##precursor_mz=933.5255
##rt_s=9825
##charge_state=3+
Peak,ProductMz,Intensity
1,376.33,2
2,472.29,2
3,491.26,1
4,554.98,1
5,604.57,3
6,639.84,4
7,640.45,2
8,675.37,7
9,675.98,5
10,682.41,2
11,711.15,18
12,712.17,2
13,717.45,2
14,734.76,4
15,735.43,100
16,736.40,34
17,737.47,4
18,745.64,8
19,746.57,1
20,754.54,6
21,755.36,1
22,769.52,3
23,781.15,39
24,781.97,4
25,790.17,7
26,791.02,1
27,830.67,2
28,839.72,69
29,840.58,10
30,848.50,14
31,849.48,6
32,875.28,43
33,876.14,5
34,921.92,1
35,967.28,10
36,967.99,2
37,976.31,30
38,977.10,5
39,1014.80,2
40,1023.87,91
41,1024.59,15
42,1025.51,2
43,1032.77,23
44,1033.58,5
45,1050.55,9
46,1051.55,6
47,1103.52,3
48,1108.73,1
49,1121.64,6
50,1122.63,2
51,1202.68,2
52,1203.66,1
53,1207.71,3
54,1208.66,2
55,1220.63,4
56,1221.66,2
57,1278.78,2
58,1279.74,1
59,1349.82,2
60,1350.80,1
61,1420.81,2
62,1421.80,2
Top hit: [TMT6plex]-IEPLSPELVAAASAVADSLPFDK[TMT6plex]
Match probability: 0.99
Theoretical neutral mass: 2797.5519 Da
Mass error: +1.0 ppm
Share of listed intensity explained: 86%
Bonds covered: 12 of 22
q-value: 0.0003
Precursor neutral mass: 2797.555 Da
Residues whose order the peaks leave open: I1-E2, P3-S5, P6-V9, D17-S18, P20-D22
Interpreted peaks:
376.33  y1
472.29  b2
675.37  b11^2
711.15  b12^2
717.45  y4-H2O
735.43  y4
736.40  y4 iso1
745.64  b13-H2O^2
754.54  b13^2
769.52  b5
781.15  b14-H2O^2
790.17  b14^2
839.72  b15^2
848.50  y5
849.48  y5 iso1
875.28  b16^2
967.28  y17^2 or b18-H2O^2
976.31  b18^2
1023.87  b19-H2O^2
1032.77  b19^2
1050.55  y7
1051.55  y7 iso1
1103.52  y8-H2O
1121.64  y8
1122.63  y8 iso1
1207.71  b9
1208.66  b9 iso1
1220.63  y9
1221.66  y9 iso1
1349.82  b11
1350.80  b11 iso1
1420.81  b12
1421.80  b12 iso1

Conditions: Sample from Homo sapiens. Digested with trypsin. The fragmentation method was CID, and the measurements were made on Orbitrap Fusion Lumos. Fragment m/z values are accurate only to about 0.5.